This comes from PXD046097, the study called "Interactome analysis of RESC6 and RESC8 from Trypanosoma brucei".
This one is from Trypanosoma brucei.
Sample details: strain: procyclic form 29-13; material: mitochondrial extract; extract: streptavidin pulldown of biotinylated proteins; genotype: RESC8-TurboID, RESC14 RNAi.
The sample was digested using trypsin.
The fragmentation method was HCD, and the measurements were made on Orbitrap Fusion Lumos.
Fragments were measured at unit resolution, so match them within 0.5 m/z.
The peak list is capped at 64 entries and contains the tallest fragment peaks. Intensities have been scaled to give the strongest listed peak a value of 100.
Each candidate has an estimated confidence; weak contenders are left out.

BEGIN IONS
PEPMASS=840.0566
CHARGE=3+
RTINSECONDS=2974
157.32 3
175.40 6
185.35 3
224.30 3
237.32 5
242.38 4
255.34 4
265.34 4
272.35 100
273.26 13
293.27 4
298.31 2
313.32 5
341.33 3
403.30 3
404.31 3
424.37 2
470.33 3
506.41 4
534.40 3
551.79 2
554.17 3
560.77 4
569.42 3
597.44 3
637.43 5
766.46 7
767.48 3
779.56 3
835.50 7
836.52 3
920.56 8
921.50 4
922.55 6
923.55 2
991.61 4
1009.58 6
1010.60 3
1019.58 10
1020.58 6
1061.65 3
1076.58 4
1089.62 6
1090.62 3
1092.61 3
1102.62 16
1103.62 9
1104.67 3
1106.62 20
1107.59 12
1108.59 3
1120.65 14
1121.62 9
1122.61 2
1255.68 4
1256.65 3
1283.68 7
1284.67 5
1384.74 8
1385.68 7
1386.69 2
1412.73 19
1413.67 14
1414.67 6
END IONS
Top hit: [Gln->pyro-Glu]-QPDPIDRDVTYEPSGVESYDPR
How sure: high, 99%
Alternatives: n/a
Modified residues: cyclisation to pyroglutamate on the N-terminus
Formula: C109H160N28O41
Precursor mass error: +7.3 ppm
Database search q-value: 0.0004
Species: Trypanosoma brucei
Residues whose order the peaks leave open: Q1-I5, D6-D8, G15-V16, S18-D20, P21-R22
Peak annotations: 157.32 [y1-H2O] | 255.34 [y2-NH3] | 272.35 [y2] | 506.41 [a5] | 534.40 [b5] | 637.43 [y5] | 766.46 [y6] | 767.48 [y6 isotope] | 920.56 [b8] | 921.50 [b8 isotope] | 922.55 [y8] | 923.55 [y8 isotope] | 1009.58 [y9] | 1010.60 [y9 isotope] | 1019.58 [b9] | 1020.58 [b9 isotope] | 1092.61 [a10] | 1102.62 [b10-H2O] | 1106.62 [y10] | 1107.59 [y10 isotope] | 1120.65 [b10] | 1121.62 [b10 isotope] | 1283.68 [b11] | 1284.67 [b11 isotope] | 1384.74 [a12] | 1412.73 [b12] | 1413.67 [b12 isotope]